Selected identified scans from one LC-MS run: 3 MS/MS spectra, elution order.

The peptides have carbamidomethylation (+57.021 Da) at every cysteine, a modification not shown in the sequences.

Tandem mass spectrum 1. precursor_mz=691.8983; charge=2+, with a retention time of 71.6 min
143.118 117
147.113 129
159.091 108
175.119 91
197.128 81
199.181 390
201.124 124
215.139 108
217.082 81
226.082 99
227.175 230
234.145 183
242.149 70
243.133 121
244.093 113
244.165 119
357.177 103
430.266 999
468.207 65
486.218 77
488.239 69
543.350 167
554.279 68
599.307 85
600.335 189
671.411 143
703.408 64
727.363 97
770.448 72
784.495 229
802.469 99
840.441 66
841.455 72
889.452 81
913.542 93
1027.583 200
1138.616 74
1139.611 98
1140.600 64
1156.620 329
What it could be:
1. ILENELQIPVSK, 99%
Labelled peaks:
147.113: y1 +K
234.145: y2 +S
430.266: y4 +PV
543.350: y5 +I
671.411: y6 +Q
784.495: y7 +L
913.542: y8 +E
1027.583: y9 +N
1156.620: y10 +E
227.175: b2 +IL
599.307: b5 +ENE
840.441: b7 +LQ
1138.616: y10-H2O
199.181: a2
197.128: internal PV
215.139: internal LE-CO
226.082: internal EN-H2O
242.149: internal LQ
243.133: internal LE
244.093: internal EN
357.177: internal LEN
486.218: internal LENE
1139.611: y10-H2O isotope

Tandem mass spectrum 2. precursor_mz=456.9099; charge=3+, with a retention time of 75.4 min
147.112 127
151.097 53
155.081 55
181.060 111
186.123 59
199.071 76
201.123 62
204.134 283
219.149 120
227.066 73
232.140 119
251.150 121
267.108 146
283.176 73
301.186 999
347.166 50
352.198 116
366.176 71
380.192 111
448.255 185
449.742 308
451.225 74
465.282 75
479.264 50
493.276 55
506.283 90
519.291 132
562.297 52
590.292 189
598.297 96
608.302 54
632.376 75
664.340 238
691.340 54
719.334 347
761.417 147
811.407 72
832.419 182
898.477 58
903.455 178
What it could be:
1. EDLIHEIAFPGK, 99%
Labelled peaks:
147.112: y1 +K
204.134: y2 +G
301.186: y3 +P
151.097: y3++
448.255: y4 +F
519.291: y5 +A
632.376: y6 +I
761.417: y7 +E
898.477: y8 +H
449.742: y8++
506.283: y9++ +I
608.302: b5
186.123: y2-H2O
283.176: y3-H2O
227.066: b2-H2O
590.292: b5-H2O
719.334: b6-H2O
832.419: b7-H2O
903.455: b8-H2O
155.081: internal PG
251.150: internal IH
267.108: internal HE
380.192: internal IHE
479.264: internal DLIH
493.276: internal LIHE

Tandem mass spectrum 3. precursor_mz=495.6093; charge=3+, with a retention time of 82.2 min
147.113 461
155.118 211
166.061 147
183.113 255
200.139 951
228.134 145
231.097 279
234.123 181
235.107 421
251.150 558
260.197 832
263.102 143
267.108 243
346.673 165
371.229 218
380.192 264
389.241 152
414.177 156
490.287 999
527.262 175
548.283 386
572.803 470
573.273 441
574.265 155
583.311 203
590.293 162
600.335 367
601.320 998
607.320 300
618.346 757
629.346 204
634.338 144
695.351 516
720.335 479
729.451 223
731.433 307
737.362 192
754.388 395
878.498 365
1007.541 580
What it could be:
1. NLLHEFLQTEIK, 99%
Labelled peaks:
147.113: y1 +K
260.197: y2 +I
389.241: y3 +E
490.287: y4 +T
618.346: y5 +Q
731.433: y6 +L
878.498: y7 +F
1007.541: y8 +E
572.803: y9++ +H
629.346: y10++ +L
228.134: b2 +NL
607.320: b5 +LHE
754.388: b6 +F
371.229: y3-H2O
600.335: y5-H2O
601.320: y5-NH3
590.293: b5-NH3
737.362: b6-NH3
200.139: a2
231.097: internal TE
251.150: internal LH
267.108: internal HE
380.192: internal LHE
414.177: internal HEF
527.262: internal LHEF

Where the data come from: organism=Homo sapiens. The sample: strain: NB4; material: cells; medium: RPMI-1640; method: label-free nanoLC-MS/MS, Q Exactive, Top10 HCD. Frag. method: HCD.